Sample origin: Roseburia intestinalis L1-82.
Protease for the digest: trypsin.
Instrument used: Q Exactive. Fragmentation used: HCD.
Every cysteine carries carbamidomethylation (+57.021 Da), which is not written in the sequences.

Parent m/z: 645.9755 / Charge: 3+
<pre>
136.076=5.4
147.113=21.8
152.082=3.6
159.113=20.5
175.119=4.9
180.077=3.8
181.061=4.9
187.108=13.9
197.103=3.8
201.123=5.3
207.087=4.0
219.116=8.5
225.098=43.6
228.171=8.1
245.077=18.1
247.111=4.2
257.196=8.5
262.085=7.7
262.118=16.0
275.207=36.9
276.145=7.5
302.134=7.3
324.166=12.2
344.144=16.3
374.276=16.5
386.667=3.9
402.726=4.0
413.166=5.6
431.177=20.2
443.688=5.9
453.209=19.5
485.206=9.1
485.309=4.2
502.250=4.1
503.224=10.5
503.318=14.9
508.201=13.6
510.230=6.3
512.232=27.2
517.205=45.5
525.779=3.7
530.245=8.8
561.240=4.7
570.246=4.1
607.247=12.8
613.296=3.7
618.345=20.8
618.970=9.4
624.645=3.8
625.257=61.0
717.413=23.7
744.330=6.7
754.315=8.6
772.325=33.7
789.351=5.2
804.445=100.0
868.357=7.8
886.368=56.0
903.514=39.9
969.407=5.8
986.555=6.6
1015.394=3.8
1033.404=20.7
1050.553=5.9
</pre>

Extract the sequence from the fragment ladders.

The precursor's neutral mass is 1934.905 Da, given m/z 645.9755 and charge 3+.

y fragments, read from the C-terminus, starting with one water and one proton (19.018):
y1 147.113: +128.095 = K
y2 275.207: +128.094 = K
y3 374.276: +99.069 = V
y4 503.318: +129.042 = E
y5 618.345: +115.027 = D
y6 717.413: +99.068 = V
y7 804.445: +87.032 = S
y8 903.514: +99.069 = V
y9 1050.553: +147.039 = M(+15.99)
Spacing between the final y ion and MH+: 885.36 = a gap of unknown composition

b ions in order from the N-terminus, measured from a proton (1.007):
b2 225.098: +224.091 = perhaps H + S (order unknown)
b3 324.166: +99.068 = V
b4 453.209: +129.043 = E
b5 510.230: +57.021 = G
b6 625.257: +115.027 = D
b7 772.325: +147.068 = F
b8 886.368: +114.043 = N
b9 1033.404: +147.036 = M(+15.99)

Partial sequence: (224.091 Da)VEGDFNM[+15.9949]VSVDEVKK.

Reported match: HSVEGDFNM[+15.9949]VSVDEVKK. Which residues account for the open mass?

- HS: calculated 224.091, observed 224.091
Total: 1934.904 Da calculated, 1934.905 Da from the precursor.

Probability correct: 0.99
Peak annotations:
* 147.113 = y1
* 159.113 = internal SV-CO
* 187.108 = internal SV
* 197.103 = a2
* 207.087 = b2-H2O
* 219.116 = internal M[+15.9949]V-CO
* 225.098 = b2
* 228.171 = internal VK
* 245.077 = internal DE
* 247.111 = internal M[+15.9949]V
* 257.196 = y2-H2O
* 262.085 = internal NM[+15.9949]
* 262.118 = internal FN
* 275.207 = y2
* 302.134 = internal SVD
* 324.166 = b3
* 344.144 = internal VDE
* 374.276 = y3
* 386.667 = b7++
* 402.726 = y7++
* 431.177 = internal SVDE
* 443.688 = b8++
* 453.209 = b4
* 485.309 = y4-H2O
* 503.318 = y4
* 508.201 = b9-H2O++
* 510.230 = b5
* 517.205 = b9++
* 525.779 = y9++
* 607.247 = b6-H2O
* 618.345 = y5
* 624.645 = p-CH4SO+++
* 625.257 = b6
* 717.413 = y6
* 744.330 = a7
* 754.315 = b7-H2O
* 772.325 = b7
* 804.445 = y7
* 868.357 = b8-H2O
* 886.368 = b8
* 903.514 = y8
* 969.407 = b9-CH4SO
* 986.555 = y9-CH4SO
* 1015.394 = b9-H2O
* 1033.404 = b9
* 1050.553 = y9